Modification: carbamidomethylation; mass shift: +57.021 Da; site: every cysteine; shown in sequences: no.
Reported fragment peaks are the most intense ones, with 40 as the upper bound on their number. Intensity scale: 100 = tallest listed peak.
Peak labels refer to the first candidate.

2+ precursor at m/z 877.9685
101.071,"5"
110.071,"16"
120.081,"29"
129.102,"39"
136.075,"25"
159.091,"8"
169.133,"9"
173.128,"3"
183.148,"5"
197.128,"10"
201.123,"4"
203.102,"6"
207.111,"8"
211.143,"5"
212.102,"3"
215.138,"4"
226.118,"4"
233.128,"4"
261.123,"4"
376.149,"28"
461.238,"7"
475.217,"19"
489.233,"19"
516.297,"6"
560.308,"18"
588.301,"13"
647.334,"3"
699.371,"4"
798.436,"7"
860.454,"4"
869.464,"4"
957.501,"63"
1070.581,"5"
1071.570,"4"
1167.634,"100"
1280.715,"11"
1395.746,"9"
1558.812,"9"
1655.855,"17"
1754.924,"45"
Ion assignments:
516.297: y4
647.334: y5 +M
957.501: y9
1070.581: y10 +L
1167.634: y11 +P
1280.715: y12 +L
1395.746: y13 +D
1558.812: y14 +Y
1655.855: y15 +P
197.128: b2 +VP
475.217: b4 +YD
588.301: b5 +L
798.436: b7 +PL
169.133: a2
560.308: a5
1754.924: p
183.148: int(LP-CO)
211.143: int(LP)
212.102: int(PGG)
233.128: int(PY-CO)
261.123: int(PY)
376.149: int(PYD)
489.233: int(PYDL)
699.371: int(PYDLPL)
136.075: imm(Y)
What it could be:
1) VPYDLPLPGGVMPRML (99%)
Elemental formula: C81H131N19O20S2 | Theoretical neutral mass: 1753.9259 Da | Precursor mass error: -2.0 ppm | Explained intensity: 75% | Backbone bonds with an ion: 9 of 15 | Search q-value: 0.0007 | From protein: Galectin-3 (Lgals3, P16110) | Taxon: Mus musculus | Precursor neutral mass: 1753.922 Da | Stretches of unproven order: P8-V11, P13-L16

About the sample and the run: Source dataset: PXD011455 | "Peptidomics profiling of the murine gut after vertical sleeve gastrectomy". Origin (species): Mus musculus. The sample: extract: 80% acetonitrile supernatant, HLB solid phase extraction, reduced and alkylated peptides. The spectra come from peptides that were not subjected to protease digestion. Measurements were performed with Q Exactive as the instrument.